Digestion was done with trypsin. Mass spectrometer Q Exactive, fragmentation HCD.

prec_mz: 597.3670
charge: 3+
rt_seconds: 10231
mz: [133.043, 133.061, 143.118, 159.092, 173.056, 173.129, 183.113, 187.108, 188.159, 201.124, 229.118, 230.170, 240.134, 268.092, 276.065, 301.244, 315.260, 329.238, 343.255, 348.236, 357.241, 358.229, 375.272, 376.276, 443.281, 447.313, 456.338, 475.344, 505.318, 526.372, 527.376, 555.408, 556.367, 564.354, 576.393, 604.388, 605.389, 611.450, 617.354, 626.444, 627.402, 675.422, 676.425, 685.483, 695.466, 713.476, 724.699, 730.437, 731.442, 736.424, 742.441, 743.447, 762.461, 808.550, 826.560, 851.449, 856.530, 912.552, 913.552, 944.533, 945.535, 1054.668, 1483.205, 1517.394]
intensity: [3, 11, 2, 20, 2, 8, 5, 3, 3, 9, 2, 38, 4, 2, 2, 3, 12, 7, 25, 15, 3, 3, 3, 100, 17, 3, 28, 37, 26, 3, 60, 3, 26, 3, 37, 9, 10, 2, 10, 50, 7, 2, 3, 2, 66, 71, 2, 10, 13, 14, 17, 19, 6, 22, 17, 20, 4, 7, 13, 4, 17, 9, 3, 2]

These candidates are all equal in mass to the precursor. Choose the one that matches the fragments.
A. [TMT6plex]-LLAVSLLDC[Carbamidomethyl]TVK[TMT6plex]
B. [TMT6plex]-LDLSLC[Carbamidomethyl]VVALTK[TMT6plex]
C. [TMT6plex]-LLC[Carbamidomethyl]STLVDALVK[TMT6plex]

A, [TMT6plex]-LLAVSLLDC[Carbamidomethyl]TVK[TMT6plex].

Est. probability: 99%
Peak annotations: 376.28 [y(1)], 713.48 [b(5)], 695.47 [b(5)-H2O], 527.38 [b(3)], 626.44 [b(4)], 230.17 [intact tag], 576.39 [y(3)], 475.34 [y(2)], 456.34 [b(2)], 343.26 [b(1)], 808.55 [b(6)-H2O], 851.45 [y(5)], 826.56 [b(6)], 736.42 [y(4)], 315.26 [a(1)], 1054.67 [b(8)], 201.12 [int SL], 173.13 [int SL-CO], 183.11 [int SL-H2O], 133.04 [C(cam) immonium], 187.11 [int VS], 276.07 [int DC[Carbamidomethyl]], 685.48 [a(5)], 229.12 [int LD]
Further peaks fit a co-eluting peptide: [TMT6plex]-VNIWLGLSAVEK[TMT6plex] [z=3] - 443.28 [b(2)], 505.32 [y(2)], 556.37 [b(3)], 604.39 [y(3)], 675.42 [y(4)], 742.44 [b(4)], 762.46 [y(5)], 912.55 [b(6)]